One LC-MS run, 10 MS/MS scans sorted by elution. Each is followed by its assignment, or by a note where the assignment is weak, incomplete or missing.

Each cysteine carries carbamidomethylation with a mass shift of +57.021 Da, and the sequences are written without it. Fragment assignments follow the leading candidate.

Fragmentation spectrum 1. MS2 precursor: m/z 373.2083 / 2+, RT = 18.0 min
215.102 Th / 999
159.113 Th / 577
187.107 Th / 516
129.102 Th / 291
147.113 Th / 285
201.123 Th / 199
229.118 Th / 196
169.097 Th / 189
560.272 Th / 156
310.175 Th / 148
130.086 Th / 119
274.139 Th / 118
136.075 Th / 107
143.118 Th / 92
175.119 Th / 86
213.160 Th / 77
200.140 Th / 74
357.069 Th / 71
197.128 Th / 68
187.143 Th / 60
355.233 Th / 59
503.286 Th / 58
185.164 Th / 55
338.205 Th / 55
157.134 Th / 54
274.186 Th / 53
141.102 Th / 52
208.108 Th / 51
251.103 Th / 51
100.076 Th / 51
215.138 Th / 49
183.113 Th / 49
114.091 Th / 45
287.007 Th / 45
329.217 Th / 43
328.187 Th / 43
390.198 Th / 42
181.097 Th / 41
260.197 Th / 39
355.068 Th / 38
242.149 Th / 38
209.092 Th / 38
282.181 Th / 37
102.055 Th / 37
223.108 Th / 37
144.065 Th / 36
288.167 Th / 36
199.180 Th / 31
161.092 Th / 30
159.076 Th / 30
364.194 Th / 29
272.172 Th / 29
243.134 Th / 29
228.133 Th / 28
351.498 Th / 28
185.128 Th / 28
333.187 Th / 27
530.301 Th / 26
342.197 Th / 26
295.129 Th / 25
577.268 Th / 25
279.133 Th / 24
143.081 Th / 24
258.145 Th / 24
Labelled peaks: no ion series assigned
Best match: none found

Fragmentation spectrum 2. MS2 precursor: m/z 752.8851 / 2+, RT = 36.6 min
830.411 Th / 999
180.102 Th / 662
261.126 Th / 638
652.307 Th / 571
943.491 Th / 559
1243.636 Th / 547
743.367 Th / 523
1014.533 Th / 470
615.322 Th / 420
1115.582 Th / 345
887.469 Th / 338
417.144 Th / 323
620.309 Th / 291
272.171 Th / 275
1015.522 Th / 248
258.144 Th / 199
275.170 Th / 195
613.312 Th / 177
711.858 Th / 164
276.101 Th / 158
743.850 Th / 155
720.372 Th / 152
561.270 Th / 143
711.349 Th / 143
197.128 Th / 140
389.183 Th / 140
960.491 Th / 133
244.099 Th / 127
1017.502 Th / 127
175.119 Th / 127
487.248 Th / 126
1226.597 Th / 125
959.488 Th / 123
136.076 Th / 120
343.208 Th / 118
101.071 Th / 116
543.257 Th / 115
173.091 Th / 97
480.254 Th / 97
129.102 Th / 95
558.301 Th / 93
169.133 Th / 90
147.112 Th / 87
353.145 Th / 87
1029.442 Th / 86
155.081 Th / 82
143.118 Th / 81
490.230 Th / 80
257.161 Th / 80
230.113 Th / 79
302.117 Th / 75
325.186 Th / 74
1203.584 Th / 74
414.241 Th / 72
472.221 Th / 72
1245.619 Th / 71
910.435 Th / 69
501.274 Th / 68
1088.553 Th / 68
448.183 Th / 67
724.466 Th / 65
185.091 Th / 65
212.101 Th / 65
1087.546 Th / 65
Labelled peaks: no ion series assigned
Best match: unidentified

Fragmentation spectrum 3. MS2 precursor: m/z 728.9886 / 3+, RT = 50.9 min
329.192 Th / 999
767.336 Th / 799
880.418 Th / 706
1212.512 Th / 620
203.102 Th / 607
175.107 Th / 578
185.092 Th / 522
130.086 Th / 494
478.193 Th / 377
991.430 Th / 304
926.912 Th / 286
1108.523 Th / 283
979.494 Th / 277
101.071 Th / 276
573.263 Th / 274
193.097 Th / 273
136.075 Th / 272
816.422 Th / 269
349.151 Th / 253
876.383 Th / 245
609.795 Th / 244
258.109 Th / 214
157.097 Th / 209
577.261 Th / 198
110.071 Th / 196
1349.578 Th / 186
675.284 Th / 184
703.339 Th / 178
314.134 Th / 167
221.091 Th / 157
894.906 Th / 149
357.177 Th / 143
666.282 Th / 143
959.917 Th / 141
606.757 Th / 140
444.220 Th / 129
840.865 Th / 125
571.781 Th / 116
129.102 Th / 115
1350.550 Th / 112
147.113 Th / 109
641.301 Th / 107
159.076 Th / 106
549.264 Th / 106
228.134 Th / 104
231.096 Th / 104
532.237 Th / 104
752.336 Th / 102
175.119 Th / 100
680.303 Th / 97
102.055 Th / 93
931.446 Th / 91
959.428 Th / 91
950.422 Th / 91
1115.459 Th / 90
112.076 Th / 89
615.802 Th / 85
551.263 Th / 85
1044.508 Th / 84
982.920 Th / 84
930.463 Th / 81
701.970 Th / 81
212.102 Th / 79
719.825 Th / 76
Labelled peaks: no ion series assigned
Best match: unassigned

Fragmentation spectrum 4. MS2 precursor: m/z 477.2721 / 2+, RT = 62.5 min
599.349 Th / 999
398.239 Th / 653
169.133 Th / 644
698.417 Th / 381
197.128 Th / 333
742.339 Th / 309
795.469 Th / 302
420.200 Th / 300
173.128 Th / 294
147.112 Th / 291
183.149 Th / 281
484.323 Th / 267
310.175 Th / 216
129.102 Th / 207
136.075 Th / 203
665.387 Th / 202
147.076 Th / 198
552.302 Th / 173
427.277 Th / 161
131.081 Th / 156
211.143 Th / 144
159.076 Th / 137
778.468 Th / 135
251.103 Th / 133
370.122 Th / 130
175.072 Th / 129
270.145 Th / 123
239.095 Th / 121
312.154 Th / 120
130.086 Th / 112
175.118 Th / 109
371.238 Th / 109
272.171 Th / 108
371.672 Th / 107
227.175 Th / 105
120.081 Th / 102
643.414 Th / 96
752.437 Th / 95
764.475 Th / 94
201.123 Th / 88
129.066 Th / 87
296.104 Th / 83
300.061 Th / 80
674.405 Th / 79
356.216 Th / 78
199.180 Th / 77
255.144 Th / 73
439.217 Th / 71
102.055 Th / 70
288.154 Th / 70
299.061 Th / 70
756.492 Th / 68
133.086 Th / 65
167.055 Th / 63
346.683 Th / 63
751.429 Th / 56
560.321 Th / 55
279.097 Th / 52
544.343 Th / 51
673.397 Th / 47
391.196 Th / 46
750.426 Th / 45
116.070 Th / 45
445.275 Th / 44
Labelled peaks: 175.118 y1 +R, 272.171 y2 +P, 371.238 y3 +V, 484.323 y4 +L, 599.349 y5 +D, 698.417 y6 +V, 795.469 y7 +P, 398.239 y7^2+, 159.076 b2 +AS, 255.144 y2-NH3, 131.081 a2, 312.154 internal PVD
Best match: ASPVDLVPR
Chance of being right: 0.90
Matched intensity: 33%

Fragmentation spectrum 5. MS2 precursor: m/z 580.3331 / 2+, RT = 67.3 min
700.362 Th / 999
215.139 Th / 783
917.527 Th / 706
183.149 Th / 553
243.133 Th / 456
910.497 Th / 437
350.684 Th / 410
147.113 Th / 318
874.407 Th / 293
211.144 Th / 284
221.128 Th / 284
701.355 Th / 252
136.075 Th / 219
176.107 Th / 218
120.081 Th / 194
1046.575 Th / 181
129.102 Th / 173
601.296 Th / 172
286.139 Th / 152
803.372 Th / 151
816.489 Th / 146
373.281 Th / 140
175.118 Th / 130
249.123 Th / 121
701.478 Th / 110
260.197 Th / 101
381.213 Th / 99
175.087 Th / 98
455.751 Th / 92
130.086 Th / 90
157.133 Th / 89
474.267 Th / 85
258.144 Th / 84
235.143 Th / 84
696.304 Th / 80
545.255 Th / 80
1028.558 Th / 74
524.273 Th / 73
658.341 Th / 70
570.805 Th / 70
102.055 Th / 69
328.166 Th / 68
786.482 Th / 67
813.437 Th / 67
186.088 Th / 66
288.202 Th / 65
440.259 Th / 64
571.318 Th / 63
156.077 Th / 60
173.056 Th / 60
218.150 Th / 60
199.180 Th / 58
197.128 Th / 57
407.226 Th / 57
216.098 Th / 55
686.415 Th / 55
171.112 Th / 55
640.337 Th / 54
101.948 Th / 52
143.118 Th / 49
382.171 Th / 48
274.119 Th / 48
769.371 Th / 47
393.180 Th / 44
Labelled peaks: 147.113 y1 +K, 260.197 y2 +L, 373.281 y3 +L, 816.489 y7, 917.527 y8 +T, 1046.575 y9 +E, 243.133 b2 +LE, 129.102 y1-H2O, 130.086 y1-NH3, 1028.558 y9-H2O, 769.371 b7-H2O, 215.139 a2, 102.055 imm E
Best match: LETDTNILLK
Chance of being right: 0.95
Matched intensity: 31%

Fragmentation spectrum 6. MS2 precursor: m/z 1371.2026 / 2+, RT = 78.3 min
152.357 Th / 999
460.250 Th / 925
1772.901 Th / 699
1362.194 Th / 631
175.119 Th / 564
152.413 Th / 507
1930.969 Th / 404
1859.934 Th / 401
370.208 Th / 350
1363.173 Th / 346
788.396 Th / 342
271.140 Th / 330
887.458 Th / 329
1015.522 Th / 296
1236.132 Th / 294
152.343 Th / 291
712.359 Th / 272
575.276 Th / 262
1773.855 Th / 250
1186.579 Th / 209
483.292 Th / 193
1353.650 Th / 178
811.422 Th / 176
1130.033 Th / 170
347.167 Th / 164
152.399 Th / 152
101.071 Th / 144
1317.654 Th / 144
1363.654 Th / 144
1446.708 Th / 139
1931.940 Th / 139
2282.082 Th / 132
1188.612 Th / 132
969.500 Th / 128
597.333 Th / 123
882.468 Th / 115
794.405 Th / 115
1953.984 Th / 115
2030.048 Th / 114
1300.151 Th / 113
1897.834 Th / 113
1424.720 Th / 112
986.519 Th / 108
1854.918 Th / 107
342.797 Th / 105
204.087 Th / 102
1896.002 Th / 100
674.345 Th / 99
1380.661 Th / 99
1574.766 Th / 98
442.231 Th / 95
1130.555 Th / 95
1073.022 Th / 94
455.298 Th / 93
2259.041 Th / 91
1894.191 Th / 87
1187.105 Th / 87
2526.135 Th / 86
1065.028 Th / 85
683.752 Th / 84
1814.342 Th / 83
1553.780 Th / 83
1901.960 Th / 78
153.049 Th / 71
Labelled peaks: no ion series assigned
Best match: unidentified

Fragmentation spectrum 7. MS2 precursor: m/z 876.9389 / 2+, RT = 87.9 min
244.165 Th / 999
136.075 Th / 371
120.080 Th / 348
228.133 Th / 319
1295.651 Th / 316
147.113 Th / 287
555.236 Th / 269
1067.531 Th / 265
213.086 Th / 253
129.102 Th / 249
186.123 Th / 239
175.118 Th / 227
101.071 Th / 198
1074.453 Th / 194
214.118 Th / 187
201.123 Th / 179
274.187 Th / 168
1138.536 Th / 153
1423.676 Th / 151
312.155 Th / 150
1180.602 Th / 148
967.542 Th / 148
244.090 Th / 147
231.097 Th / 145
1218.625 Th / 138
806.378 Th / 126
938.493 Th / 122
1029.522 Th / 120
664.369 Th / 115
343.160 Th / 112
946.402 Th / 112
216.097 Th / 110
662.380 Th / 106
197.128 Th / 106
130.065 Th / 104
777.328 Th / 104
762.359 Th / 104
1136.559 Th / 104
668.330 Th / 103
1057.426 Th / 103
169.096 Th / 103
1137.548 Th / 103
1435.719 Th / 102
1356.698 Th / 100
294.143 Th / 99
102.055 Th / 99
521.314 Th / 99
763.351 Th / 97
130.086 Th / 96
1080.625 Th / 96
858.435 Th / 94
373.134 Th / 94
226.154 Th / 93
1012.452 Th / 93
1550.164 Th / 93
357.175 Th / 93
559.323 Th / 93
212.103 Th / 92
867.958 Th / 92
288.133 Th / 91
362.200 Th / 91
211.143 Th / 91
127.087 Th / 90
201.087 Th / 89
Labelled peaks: 147.113 y1 +K, 244.165 y2 +P, 662.380 y6, 938.493 y8 +FE, 1067.531 y9 +E, 1180.602 y10 +L, 1295.651 y11 +D, 231.097 b2 +ET, 129.102 y1-H2O, 130.086 y1-NH3, 226.154 y2-H2O, 213.086 b2-H2O, 312.155 b3-H2O, 555.236 b5-H2O, 668.330 b6-H2O, 1074.453 b9-NH3, 102.055 a1, 343.160 internal VQD, 357.175 internal QDL, 101.071 imm Q, 120.080 imm F
Best match: ETVQDLEFEGFTIPK
Chance of being right: 0.99
Matched intensity: 46%; Source protein: Cytochrome P450 (AXG93_3218s1160, A0A176WHS3)

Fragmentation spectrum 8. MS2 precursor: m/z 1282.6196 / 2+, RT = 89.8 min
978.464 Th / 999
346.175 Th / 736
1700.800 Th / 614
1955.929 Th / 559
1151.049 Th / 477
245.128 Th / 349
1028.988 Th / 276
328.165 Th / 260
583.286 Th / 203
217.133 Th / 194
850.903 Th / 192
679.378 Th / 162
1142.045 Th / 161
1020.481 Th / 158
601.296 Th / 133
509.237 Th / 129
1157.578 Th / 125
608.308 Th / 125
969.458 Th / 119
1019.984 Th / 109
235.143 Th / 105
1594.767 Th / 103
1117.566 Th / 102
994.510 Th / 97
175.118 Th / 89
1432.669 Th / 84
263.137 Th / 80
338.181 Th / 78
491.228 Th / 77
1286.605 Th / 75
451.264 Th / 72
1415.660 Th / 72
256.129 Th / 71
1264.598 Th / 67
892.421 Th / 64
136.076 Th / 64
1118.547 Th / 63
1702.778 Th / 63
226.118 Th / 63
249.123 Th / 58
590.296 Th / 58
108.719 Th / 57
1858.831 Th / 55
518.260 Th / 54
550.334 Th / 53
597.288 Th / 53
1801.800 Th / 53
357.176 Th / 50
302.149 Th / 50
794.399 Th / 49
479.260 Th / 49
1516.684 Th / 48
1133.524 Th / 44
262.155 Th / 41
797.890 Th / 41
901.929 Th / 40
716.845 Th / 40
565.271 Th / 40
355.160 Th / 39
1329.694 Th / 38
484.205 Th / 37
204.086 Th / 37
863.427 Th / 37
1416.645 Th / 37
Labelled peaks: no ion series assigned
Best match: no reliable match
Seems to contain ions of: YVPFTPGTPSTEEYSLDEVIYR (2+, m/z 1282.11): 175.118 y1, 263.137 b2, 338.181 y2, 451.264 y3, 550.334 y4, 608.308 b5, 679.378 y5, 794.399 y6, 863.427 b8, 1157.578 y9, 1415.660 y11, 1700.800 y14, 1955.929 y17

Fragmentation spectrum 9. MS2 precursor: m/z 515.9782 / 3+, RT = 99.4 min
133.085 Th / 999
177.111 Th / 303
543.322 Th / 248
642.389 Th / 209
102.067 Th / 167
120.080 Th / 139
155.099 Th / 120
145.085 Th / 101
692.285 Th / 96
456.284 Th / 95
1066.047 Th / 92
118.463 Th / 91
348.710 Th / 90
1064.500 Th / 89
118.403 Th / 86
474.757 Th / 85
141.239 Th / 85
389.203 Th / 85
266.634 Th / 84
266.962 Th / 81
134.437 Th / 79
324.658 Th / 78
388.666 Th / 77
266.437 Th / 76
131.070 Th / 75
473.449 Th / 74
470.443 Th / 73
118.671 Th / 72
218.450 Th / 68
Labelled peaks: no ion series assigned
Best match: no peptide assigned

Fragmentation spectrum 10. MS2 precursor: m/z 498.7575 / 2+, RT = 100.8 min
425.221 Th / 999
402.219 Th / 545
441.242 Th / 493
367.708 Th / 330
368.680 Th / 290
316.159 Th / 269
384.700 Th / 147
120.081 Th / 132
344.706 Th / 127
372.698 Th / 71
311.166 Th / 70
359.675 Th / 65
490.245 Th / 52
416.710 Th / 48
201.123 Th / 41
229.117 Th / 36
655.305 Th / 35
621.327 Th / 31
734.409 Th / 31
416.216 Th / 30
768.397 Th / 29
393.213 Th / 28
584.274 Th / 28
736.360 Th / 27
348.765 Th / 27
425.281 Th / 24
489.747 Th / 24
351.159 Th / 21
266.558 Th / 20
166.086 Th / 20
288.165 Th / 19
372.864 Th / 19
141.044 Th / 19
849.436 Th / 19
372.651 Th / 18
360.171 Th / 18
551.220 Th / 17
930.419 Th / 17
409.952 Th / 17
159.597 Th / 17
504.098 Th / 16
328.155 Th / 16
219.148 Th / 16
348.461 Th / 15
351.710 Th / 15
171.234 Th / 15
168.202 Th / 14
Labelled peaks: no ion series assigned
Best match: unassigned

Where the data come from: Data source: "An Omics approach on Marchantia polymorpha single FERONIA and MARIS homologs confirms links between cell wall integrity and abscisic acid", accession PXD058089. Species: Marchantia polymorpha. Conditions of this sample: run type: fraction series; material: thallus with rhizoids; pooled conditions: Tak-1, Tak-2, Mpfer-1, Mpmri-1; extract: strong cation exchange fractionation; fraction: SCX fraction 5. The sample was digested using trypsin. Precursors were fragmented using HCD; instrument: Q Exactive Plus.